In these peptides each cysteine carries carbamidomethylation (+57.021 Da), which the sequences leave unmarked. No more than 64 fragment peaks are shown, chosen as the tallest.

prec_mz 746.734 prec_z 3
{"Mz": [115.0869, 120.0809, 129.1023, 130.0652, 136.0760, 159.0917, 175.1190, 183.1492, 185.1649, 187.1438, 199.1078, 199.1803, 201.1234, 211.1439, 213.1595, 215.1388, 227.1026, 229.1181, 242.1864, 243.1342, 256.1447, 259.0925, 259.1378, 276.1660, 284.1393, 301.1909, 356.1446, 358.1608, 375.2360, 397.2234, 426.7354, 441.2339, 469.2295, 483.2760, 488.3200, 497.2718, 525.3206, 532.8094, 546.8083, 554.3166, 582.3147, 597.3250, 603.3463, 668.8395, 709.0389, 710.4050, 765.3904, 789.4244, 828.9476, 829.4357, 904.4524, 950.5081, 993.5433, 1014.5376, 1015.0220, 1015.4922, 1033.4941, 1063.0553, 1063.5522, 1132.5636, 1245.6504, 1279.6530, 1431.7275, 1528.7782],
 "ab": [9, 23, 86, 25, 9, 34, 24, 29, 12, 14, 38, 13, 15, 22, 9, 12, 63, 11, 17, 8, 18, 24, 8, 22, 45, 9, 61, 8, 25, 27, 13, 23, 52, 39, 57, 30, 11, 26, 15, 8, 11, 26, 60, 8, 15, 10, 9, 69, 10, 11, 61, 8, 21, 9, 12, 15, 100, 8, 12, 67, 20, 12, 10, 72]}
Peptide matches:
1) IPEELKPWLVEDWDLVTR [secure, 99%]
Modified residues: none
Calculated monoisotopic mass: 2237.1732 Da
Bonds covered: 16 of 17
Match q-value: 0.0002
Protein: Mortality factor 4-like protein 2 (MORF4L2, Q15014)
Protein's organism: Homo sapiens
Interpreted peaks:
| m/z | ion |
|---|---|
| 175.12 | y1+ |
| 276.17 | y2+ |
| 375.24 | y3+ |
| 488.32 | y4+ |
| 603.35 | y5+ |
| 789.42 | y6+ |
| 904.45 | y7+ |
| 1033.49 | y8+ |
| 1132.56 | y9+ |
| 1245.65 | y10+ |
| 1431.73 | y11+ |
| 1528.78 | y12+ |
| 828.95 | y13++ |
| 1063.06 | y17++ |
| 709.04 | y17+++ |
| 211.14 | b2+ |
| 469.23 | b4+ |
| 582.31 | b5+ |
| 710.41 | b6+ |
| 993.54 | b8+ |
| 497.27 | b8++ |
| 259.14 | y2-NH3+ |
| 1015.49 | y8-H2O+ |
| 183.15 | a2+ |
| 441.23 | a4+ |
| 554.32 | a5+ |
| 185.16 | int LV-CO |
| 199.11 | int PE-CO |
| 201.12 | int VT |
| 213.16 | int LV |
| 215.14 | int EL-CO |
| 227.10 | int PE |
| 229.12 | int VE |
| 242.19 | int LK |
| 243.13 | int EL |
| 256.14 | int PW-CO |
| 259.09 | int EE |
| 284.14 | int PW |
| 356.14 | int PEE |
| 397.22 | int PWL |
| 525.32 | int LKPW |
| 597.33 | int PEELK |
| 159.09 | imm. W |
| 1063.55 | y17++ isotope |

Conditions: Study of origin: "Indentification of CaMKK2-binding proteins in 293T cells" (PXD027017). Sample source (organism): Homo sapiens. Recorded for this sample: strain: HEK293T; material: cells; genotype: Flag empty vector; treatment: pull-down control (Flag empty vector); extract: anti-Flag immunoprecipitate. Peptides were produced with trypsin as the protease. The fragmentation method was HCD, and the measurements were made on Q Exactive.